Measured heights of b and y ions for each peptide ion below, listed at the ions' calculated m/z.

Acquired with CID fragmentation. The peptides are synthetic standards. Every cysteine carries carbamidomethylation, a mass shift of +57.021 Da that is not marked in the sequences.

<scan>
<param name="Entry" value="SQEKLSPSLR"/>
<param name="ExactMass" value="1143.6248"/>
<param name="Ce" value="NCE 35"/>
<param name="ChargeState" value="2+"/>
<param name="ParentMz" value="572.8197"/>
<data>
  <p m_z="175.119" ab="3.0" assignment="y1+"/>
  <p m_z="216.098" ab="18.0" assignment="b2+"/>
  <p m_z="345.140" ab="20.0" assignment="b3+"/>
  <p m_z="375.235" ab="2.0" assignment="y3+"/>
  <p m_z="400.753" ab="7.0" assignment="y7++"/>
  <p m_z="465.274" ab="10.0" assignment="y8++"/>
  <p m_z="472.288" ab="44.0" assignment="y4+"/>
  <p m_z="473.235" ab="16.0" assignment="b4+"/>
  <p m_z="529.304" ab="3.0" assignment="y9++"/>
  <p m_z="559.320" ab="100.0" assignment="y5+"/>
  <p m_z="586.320" ab="25.0" assignment="b5+"/>
  <p m_z="672.404" ab="99.0" assignment="y6+"/>
  <p m_z="673.352" ab="40.0" assignment="b6+"/>
  <p m_z="800.499" ab="38.0" assignment="y7+"/>
  <p m_z="929.541" ab="35.0" assignment="y8+"/>
  <p m_z="970.520" ab="3.0" assignment="b9+"/>
</data>
</scan>

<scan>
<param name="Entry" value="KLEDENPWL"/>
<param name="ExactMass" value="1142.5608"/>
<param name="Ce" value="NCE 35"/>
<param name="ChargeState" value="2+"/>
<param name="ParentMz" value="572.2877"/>
<data>
  <p m_z="242.186" ab="1.0" assignment="b2+"/>
  <p m_z="318.181" ab="4.0" assignment="y2+"/>
  <p m_z="371.229" ab="7.0" assignment="b3+"/>
  <p m_z="413.701" ab="9.0" assignment="b7++"/>
  <p m_z="415.234" ab="36.0" assignment="y3+"/>
  <p m_z="486.256" ab="2.0" assignment="b4+"/>
  <p m_z="506.740" ab="100.0" assignment="b8++"/>
  <p m_z="529.277" ab="11.0" assignment="y4+"/>
  <p m_z="615.298" ab="15.0" assignment="b5+"/>
  <p m_z="729.341" ab="54.0" assignment="b6+"/>
  <p m_z="773.346" ab="5.0" assignment="y6+"/>
  <p m_z="826.394" ab="10.0" assignment="b7+"/>
  <p m_z="902.389" ab="2.0" assignment="y7+"/>
  <p m_z="1012.473" ab="18.0" assignment="b8+"/>
</data>
</scan>

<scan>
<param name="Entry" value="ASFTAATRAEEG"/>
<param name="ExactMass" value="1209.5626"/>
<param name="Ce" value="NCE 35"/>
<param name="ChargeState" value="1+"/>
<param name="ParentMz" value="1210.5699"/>
<data>
  <p m_z="478.230" ab="2.0" assignment="b5+"/>
  <p m_z="549.267" ab="2.0" assignment="b6+"/>
  <p m_z="561.263" ab="7.0" assignment="y5+"/>
  <p m_z="662.310" ab="5.0" assignment="y6+"/>
  <p m_z="733.348" ab="4.0" assignment="y7+"/>
  <p m_z="804.385" ab="7.0" assignment="y8+"/>
  <p m_z="806.416" ab="31.0" assignment="b8+"/>
  <p m_z="877.453" ab="8.0" assignment="b9+"/>
  <p m_z="905.432" ab="5.0" assignment="y9+"/>
  <p m_z="1006.495" ab="77.0" assignment="b10+"/>
  <p m_z="1052.501" ab="7.0" assignment="y10+"/>
  <p m_z="1135.538" ab="100.0" assignment="b11+"/>
  <p m_z="1139.533" ab="3.0" assignment="y11+"/>
</data>
</scan>

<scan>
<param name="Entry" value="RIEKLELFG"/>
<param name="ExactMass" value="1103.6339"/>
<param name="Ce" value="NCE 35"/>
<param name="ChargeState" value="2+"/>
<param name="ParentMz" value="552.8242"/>
<data>
  <p m_z="223.108" ab="15.2" assignment="y2+"/>
  <p m_z="264.169" ab="2.2" assignment="b4++"/>
  <p m_z="270.192" ab="6.5" assignment="b2+"/>
  <p m_z="320.711" ab="3.3" assignment="b5++"/>
  <p m_z="336.192" ab="5.4" assignment="y3+"/>
  <p m_z="385.232" ab="8.7" assignment="b6++"/>
  <p m_z="399.235" ab="23.9" assignment="b3+"/>
  <p m_z="418.232" ab="5.4" assignment="y7++"/>
  <p m_z="441.774" ab="38.0" assignment="b7++"/>
  <p m_z="465.234" ab="3.3" assignment="y4+"/>
  <p m_z="474.774" ab="3.3" assignment="y8++"/>
  <p m_z="515.308" ab="100.0" assignment="b8++"/>
  <p m_z="527.330" ab="14.1" assignment="b4+"/>
  <p m_z="640.414" ab="17.4" assignment="b5+"/>
  <p m_z="706.413" ab="7.6" assignment="y6+"/>
  <p m_z="769.457" ab="37.0" assignment="b6+"/>
  <p m_z="835.456" ab="3.3" assignment="y7+"/>
  <p m_z="882.541" ab="23.9" assignment="b7+"/>
  <p m_z="948.540" ab="5.4" assignment="y8+"/>
</data>
</scan>

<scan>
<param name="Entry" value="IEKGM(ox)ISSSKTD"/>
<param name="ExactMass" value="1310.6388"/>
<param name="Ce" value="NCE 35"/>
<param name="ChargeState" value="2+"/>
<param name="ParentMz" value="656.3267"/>
<data>
  <p m_z="235.092" ab="4.0" assignment="y2+"/>
  <p m_z="243.134" ab="3.0" assignment="b2+"/>
  <p m_z="363.187" ab="2.0" assignment="y3+"/>
  <p m_z="371.229" ab="2.0" assignment="b3+"/>
  <p m_z="428.250" ab="4.0" assignment="b4+"/>
  <p m_z="450.219" ab="4.0" assignment="y4+"/>
  <p m_z="535.263" ab="46.0" assignment="y10++"/>
  <p m_z="537.251" ab="9.0" assignment="y5+"/>
  <p m_z="539.284" ab="17.0" assignment="b10++"/>
  <p m_z="575.286" ab="9.0" assignment="b5+"/>
  <p m_z="589.808" ab="48.0" assignment="b11++"/>
  <p m_z="599.785" ab="14.0" assignment="y11++"/>
  <p m_z="624.284" ab="100.0" assignment="y6+"/>
  <p m_z="688.370" ab="14.0" assignment="b6+"/>
  <p m_z="737.368" ab="7.0" assignment="y7+"/>
  <p m_z="775.402" ab="4.0" assignment="b7+"/>
  <p m_z="862.434" ab="5.0" assignment="b8+"/>
  <p m_z="884.403" ab="4.0" assignment="y8+"/>
  <p m_z="941.424" ab="19.0" assignment="y9+"/>
  <p m_z="949.466" ab="8.0" assignment="b9+"/>
  <p m_z="1069.519" ab="6.0" assignment="y10+"/>
  <p m_z="1077.561" ab="13.0" assignment="b10+"/>
</data>
</scan>

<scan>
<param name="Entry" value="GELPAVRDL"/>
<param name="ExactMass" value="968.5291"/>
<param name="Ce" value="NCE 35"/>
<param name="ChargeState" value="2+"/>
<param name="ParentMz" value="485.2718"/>
<data>
  <p m_z="187.071" ab="13.0" assignment="b2+"/>
  <p m_z="247.129" ab="2.0" assignment="y2+"/>
  <p m_z="300.155" ab="27.0" assignment="b3+"/>
  <p m_z="335.698" ab="48.0" assignment="y6++"/>
  <p m_z="392.240" ab="45.0" assignment="y7++"/>
  <p m_z="397.208" ab="3.0" assignment="b4+"/>
  <p m_z="403.230" ab="11.0" assignment="y3+"/>
  <p m_z="419.725" ab="23.0" assignment="b8++"/>
  <p m_z="456.761" ab="2.0" assignment="y8++"/>
  <p m_z="468.245" ab="7.0" assignment="b5+"/>
  <p m_z="502.298" ab="5.0" assignment="y4+"/>
  <p m_z="567.314" ab="8.0" assignment="b6+"/>
  <p m_z="573.336" ab="4.0" assignment="y5+"/>
  <p m_z="670.388" ab="100.0" assignment="y6+"/>
  <p m_z="723.415" ab="3.0" assignment="b7+"/>
  <p m_z="783.472" ab="6.0" assignment="y7+"/>
  <p m_z="838.442" ab="3.0" assignment="b8+"/>
</data>
</scan>

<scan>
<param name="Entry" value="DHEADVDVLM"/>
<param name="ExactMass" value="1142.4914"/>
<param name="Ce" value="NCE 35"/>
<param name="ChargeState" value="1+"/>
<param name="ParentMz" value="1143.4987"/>
<data>
  <p m_z="382.136" ab="2.0" assignment="b3+"/>
  <p m_z="453.173" ab="3.0" assignment="b4+"/>
  <p m_z="568.200" ab="8.0" assignment="b5+"/>
  <p m_z="667.268" ab="21.0" assignment="b6+"/>
  <p m_z="782.295" ab="31.0" assignment="b7+"/>
  <p m_z="881.364" ab="87.0" assignment="b8+"/>
  <p m_z="994.448" ab="100.0" assignment="b9+"/>
  <p m_z="1028.472" ab="4.0" assignment="y9+"/>
</data>
</scan>

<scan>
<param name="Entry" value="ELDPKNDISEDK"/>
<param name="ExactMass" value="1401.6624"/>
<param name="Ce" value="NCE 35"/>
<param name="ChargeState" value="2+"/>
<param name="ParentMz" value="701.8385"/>
<data>
  <p m_z="243.134" ab="4.0" assignment="b2+"/>
  <p m_z="262.140" ab="9.0" assignment="y2+"/>
  <p m_z="358.161" ab="5.0" assignment="b3+"/>
  <p m_z="391.182" ab="1.0" assignment="y3+"/>
  <p m_z="410.688" ab="1.0" assignment="y7++"/>
  <p m_z="455.214" ab="2.0" assignment="b4+"/>
  <p m_z="474.735" ab="3.0" assignment="y8++"/>
  <p m_z="478.214" ab="1.0" assignment="y4+"/>
  <p m_z="506.751" ab="2.0" assignment="b9++"/>
  <p m_z="523.262" ab="11.0" assignment="y9++"/>
  <p m_z="571.272" ab="6.0" assignment="b10++"/>
  <p m_z="580.775" ab="10.0" assignment="y10++"/>
  <p m_z="583.309" ab="2.0" assignment="b5+"/>
  <p m_z="591.298" ab="3.0" assignment="y5+"/>
  <p m_z="628.786" ab="100.0" assignment="b11++"/>
  <p m_z="637.317" ab="16.0" assignment="y11++"/>
  <p m_z="812.378" ab="3.0" assignment="b7+"/>
  <p m_z="925.463" ab="1.0" assignment="b8+"/>
  <p m_z="948.463" ab="1.0" assignment="y8+"/>
  <p m_z="1045.516" ab="3.0" assignment="y9+"/>
  <p m_z="1141.537" ab="11.0" assignment="b10+"/>
  <p m_z="1160.543" ab="2.0" assignment="y10+"/>
  <p m_z="1256.564" ab="12.0" assignment="b11+"/>
</data>
</scan>